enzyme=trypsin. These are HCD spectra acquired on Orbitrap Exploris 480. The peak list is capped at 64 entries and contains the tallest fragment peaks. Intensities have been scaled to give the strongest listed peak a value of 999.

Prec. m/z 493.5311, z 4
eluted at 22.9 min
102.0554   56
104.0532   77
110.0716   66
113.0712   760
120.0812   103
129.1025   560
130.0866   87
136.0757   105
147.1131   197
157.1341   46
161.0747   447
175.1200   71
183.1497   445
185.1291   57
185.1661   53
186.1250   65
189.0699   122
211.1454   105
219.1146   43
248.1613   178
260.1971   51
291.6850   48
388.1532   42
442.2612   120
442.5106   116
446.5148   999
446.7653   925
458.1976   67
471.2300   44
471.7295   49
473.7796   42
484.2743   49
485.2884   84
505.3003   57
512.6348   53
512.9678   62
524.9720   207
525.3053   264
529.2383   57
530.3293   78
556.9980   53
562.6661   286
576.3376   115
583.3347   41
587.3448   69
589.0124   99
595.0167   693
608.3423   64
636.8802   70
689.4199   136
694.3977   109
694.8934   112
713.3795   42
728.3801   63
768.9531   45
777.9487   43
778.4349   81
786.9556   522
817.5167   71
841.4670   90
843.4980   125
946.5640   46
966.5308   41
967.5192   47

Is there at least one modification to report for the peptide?
No, there is none to report.

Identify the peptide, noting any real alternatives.
GMPIGKDVNLEKLAKETK (secure)

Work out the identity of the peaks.
- 102.0554: imm E
- 104.0532: imm M
- 129.1025: y1-18
- 130.0866: y1-17
- 147.1131: y1
- 161.0747: a2
- 189.0699: b2
- 248.1613: y2
- 446.5148: y16^4+
- 446.7653: y16^4+ iso1
- 473.7796: y8^2+
- 505.3003: y4
- 524.9720: y14^3+
- 525.3053: y14^3+ iso1
- 530.3293: y9^2+
- 562.6661: y15^3+
- 576.3376: y5
- 587.3448: y10^2+
- 595.0167: y16^3+
- 636.8802: y11^2+
- 689.4199: y6
- 694.3977: y12^2+
- 694.8934: y12^2+ iso1
- 777.9487: y14-18^2+
- 778.4349: y14-17^2+
- 786.9556: y14^2+
- 817.5167: y7
- 843.4980: y15^2+
- 946.5640: y8